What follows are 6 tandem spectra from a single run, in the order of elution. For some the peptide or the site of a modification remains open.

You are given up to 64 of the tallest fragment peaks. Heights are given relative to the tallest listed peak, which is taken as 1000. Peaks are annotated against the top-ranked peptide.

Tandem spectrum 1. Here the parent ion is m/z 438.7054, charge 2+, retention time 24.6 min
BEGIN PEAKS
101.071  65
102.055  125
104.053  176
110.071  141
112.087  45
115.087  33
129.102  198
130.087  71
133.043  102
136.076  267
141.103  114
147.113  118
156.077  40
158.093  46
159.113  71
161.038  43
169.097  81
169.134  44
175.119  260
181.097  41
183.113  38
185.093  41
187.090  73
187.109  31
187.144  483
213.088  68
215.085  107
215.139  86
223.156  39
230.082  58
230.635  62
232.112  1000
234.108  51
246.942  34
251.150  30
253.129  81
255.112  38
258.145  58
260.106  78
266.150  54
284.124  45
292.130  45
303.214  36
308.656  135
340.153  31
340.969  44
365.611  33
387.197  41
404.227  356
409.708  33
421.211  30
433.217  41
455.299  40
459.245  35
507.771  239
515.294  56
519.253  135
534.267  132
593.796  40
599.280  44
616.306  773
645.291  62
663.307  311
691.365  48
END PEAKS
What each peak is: 175.119 is y(1); 404.227 is y(4); 519.253 is y(5); 616.306 is y(6); 308.656 is y(6)^2; 260.106 is b(2); 158.093 is y(1)-NH3; 387.197 is y(4)-NH3; 599.280 is y(6)-NH3; 133.043 is a(1); 232.112 is a(2); 185.093 is PD-CO internal; 213.088 is PD internal; 284.124 is PDA internal; 112.087 is imm(R-NH3)
Candidates, best first:
1. C[+57.0215]VPDASAR as its M+1 isotope - 0.95
Calculated mass: 874.3967 Da
Share of listed intensity explained: 43%
Cleavages seen: 4 of 7
Protein match: Peptidase M24 domain-containing protein (101746307, A0A8R2AWE7)
Residues: 38-45
Organism: Bombyx mori

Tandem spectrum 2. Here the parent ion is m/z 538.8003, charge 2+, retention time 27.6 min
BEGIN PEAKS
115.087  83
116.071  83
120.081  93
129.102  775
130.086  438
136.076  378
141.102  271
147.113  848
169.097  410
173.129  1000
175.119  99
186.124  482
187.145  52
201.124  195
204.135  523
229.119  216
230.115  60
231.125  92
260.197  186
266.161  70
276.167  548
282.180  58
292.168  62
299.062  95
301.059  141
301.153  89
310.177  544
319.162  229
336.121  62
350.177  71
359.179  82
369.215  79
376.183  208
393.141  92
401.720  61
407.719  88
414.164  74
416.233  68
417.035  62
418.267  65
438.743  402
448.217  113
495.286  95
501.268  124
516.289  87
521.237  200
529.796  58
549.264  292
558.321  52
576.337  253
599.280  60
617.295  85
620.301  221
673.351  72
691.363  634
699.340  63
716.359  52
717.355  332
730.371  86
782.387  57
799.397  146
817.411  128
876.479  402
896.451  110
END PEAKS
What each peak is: 147.113 is y(1); 260.197 is y(2); 418.267 is y(4); 576.337 is y(6); 691.363 is y(7); 876.479 is y(8); 438.743 is y(8)^2; 495.286 is y(9)^2; 201.124 is b(2); 501.268 is b(4); 716.359 is b(7); 817.411 is b(8); 129.102 is y(1)-H2O; 130.086 is y(1)-NH3; 558.321 is y(6)-H2O; 673.351 is y(7)-H2O; 369.215 is b(3)-NH3; 799.397 is b(8)-H2O; 173.129 is a(2); 529.796 is precursor-H2O^2
Candidates, best first:
1. SLK[+57.0215]DGTGTIK - 0.75

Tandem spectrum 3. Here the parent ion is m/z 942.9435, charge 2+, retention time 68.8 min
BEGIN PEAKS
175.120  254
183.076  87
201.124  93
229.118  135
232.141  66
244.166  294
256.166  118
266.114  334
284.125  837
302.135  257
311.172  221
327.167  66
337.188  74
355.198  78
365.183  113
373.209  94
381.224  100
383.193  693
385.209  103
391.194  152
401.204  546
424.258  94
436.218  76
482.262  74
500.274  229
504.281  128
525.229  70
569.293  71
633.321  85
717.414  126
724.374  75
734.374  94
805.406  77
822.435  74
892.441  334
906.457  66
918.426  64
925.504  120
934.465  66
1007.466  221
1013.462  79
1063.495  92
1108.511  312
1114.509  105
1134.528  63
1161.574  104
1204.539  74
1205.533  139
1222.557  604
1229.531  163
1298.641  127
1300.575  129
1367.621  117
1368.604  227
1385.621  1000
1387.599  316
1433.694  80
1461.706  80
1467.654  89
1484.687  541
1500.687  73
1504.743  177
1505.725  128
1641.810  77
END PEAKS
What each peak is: 175.120 is y(1); 391.194 is y(3); 504.281 is y(4); 633.321 is y(5); 734.374 is y(6); 805.406 is y(7); 892.441 is y(8); 1007.466 is y(9); 1108.511 is y(10); 1222.557 is y(11); 1385.621 is y(12); 1484.687 is y(13); 302.135 is b(3); 401.204 is b(4); 500.274 is b(5); 1204.539 is y(11)-H2O; 1205.533 is y(11)-NH3; 1367.621 is y(12)-H2O; 1368.604 is y(12)-NH3; 1467.654 is y(13)-NH3; 183.076 is b(2)-H2O; 284.125 is b(3)-H2O; 383.193 is b(4)-H2O; 482.262 is b(5)-H2O; 373.209 is a(4); 201.124 is TV internal
Candidates, best first:
1. [+42.0106]-ASTVVYNTDSATELSER - 0.85
Calculated mass: 1883.8749 Da
Share of listed intensity explained: 63%
Cleavages seen: 13 of 16
Protein match: Insulin-related peptide binding protein (733013, Q1HPN0)
Residues: 140-156
Organism: Bombyx mori

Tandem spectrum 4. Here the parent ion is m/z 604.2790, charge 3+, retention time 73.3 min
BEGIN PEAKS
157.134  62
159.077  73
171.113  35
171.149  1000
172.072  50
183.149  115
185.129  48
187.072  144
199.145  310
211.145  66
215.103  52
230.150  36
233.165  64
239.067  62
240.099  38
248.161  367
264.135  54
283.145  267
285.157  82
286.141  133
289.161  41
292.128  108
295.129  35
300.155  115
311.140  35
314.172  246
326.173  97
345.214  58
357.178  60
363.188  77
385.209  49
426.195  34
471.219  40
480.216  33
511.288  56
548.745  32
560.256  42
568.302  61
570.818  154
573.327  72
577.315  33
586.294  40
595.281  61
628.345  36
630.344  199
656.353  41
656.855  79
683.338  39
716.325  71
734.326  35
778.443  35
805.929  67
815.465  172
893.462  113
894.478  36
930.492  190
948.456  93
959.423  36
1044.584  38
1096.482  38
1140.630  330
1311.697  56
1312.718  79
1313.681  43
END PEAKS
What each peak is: 295.129 is y(2); 959.423 is y(9); 480.216 is y(9)^2; 1096.482 is y(10); 548.745 is y(10)^2; 311.140 is b(2); 283.145 is a(2)
Candidates, best first:
1. FYQYIHDQVGHGAFE - 0.80

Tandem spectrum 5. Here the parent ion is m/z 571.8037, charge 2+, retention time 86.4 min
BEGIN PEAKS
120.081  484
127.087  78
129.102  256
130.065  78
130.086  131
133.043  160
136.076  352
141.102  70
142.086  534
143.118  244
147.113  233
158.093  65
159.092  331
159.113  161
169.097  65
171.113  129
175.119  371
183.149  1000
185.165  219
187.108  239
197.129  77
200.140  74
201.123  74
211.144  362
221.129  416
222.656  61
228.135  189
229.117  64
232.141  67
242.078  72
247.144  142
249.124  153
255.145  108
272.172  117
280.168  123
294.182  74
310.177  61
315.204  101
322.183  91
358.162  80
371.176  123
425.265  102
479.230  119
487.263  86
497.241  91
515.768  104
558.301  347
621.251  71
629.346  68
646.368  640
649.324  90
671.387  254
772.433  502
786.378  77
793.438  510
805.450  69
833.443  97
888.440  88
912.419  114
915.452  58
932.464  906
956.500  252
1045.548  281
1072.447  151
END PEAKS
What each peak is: 175.119 is y(1); 272.172 is y(2); 487.263 is y(4); 558.301 is y(5); 671.387 is y(6); 772.433 is y(7); 932.464 is y(8); 1045.548 is y(9); 211.144 is b(2); 371.176 is b(3); 158.093 is y(1)-NH3; 255.145 is y(2)-NH3; 183.149 is a(2); 133.043 is imm(C(cam))
Candidates, best first:
1. PLC[+57.0215]TIANTPR - 0.99
Calculated mass: 1141.5914 Da
Share of listed intensity explained: 36%
Cleavages seen: 8 of 9
Protein match: NEDD8-activating enzyme E1 catalytic subunit (A0A8R1WJ63)
Residues: 213-222
Organism: Bombyx mori

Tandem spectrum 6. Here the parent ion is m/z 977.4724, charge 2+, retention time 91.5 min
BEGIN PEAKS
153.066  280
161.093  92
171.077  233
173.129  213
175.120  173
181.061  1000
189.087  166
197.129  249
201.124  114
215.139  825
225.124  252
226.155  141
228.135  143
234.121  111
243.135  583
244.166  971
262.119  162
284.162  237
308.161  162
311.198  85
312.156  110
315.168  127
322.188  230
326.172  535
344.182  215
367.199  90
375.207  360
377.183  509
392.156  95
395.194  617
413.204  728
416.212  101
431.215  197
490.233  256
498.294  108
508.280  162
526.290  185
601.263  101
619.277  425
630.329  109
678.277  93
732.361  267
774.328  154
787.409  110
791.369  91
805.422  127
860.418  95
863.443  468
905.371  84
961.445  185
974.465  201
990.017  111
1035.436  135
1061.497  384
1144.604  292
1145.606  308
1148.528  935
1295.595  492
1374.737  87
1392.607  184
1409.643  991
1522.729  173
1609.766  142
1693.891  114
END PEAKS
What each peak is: 244.166 is y(2); 375.207 is y(3); 490.233 is y(4); 619.277 is y(5); 732.361 is y(6); 860.418 is y(7); 974.465 is y(8); 1061.497 is y(9); 1148.528 is y(10); 1295.595 is y(11); 1409.643 is y(12); 1522.729 is y(13); 1609.766 is y(14); 243.135 is b(2); 344.182 is b(3); 431.215 is b(4); 226.155 is y(2)-H2O; 601.263 is y(5)-H2O; 1392.607 is y(12)-NH3; 225.124 is b(2)-H2O; 326.172 is b(3)-H2O; 413.204 is b(4)-H2O; 526.290 is b(5)-H2O; 787.409 is b(7)-H2O; 215.139 is a(2); 161.093 is TS-CO internal; 171.077 is TS-H2O internal; 173.129 is SI-CO internal; 189.087 is TS internal; 201.124 is SI internal; 228.135 is IN internal; 262.119 is NF internal; 315.168 is SIN internal; 416.212 is TSIN internal
Candidates, best first:
1. ELTSINFSSNQIEDMPK as its M+1 isotope - 0.99
Calculated mass: 1951.9197 Da
Share of listed intensity explained: 63%
Cleavages seen: 14 of 16
Protein match: B3/B4 tRNA-binding domain-containing protein (A0A8R1WIQ6)
Residues: 112-128
Organism: Bombyx mori

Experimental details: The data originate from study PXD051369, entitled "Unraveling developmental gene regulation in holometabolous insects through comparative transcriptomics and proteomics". The sample originates from Bombyx mori. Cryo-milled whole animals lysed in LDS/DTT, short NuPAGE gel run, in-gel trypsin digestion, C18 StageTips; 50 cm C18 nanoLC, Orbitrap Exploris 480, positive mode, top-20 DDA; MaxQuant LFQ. Conditions of this sample: material: whole animal; time: egg, freshly laid (white); stage: egg. Proteins were proteolysed with trypsin. Instrument: Orbitrap Exploris 480; fragmentation: HCD.